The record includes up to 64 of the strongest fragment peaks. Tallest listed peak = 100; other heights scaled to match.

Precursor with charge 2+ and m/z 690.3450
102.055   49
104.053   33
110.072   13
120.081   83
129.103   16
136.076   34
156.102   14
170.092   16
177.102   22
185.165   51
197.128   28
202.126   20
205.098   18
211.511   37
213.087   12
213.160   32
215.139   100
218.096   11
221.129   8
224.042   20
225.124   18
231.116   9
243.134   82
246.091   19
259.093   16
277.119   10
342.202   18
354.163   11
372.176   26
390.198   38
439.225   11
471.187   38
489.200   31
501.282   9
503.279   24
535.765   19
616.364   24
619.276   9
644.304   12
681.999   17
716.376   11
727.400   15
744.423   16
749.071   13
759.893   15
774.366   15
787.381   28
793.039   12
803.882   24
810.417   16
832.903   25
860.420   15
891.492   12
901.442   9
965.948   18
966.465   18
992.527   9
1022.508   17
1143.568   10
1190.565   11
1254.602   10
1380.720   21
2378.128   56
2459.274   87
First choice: [-17.0265]-QFETFQILNEK (prob. 0.99)
Mods: cyclisation to pyroglutamate on the N-terminus | Elemental formula: C64H94N14O20 | Calculated monoisotopic mass: 1378.6769 Da | Precursor mass error: -1.0 ppm | Matched intensity: 24% | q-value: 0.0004 | Precursor neutral mass: 1378.675 Da | Order taken from the database: Q1-E3, N9-K11
Peak labels: imm(E) (102.06); imm(F) (120.08); y1-H2O (129.10); a2 (231.12); y3 (390.20); b4-H2O (471.19); b4 (489.20); y4 (503.28); y5 (616.36); y6-NH3 (727.40); y6 (744.42); y7 (891.49); y8 (992.53)

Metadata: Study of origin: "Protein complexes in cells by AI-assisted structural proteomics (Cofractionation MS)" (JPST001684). The analysed material came from Bacillus subtilis subsp. subtilis str. 168. Sample details: strain: 168. Proteolytic enzyme: trypsin. What were the spectra measured on? Q Exactive.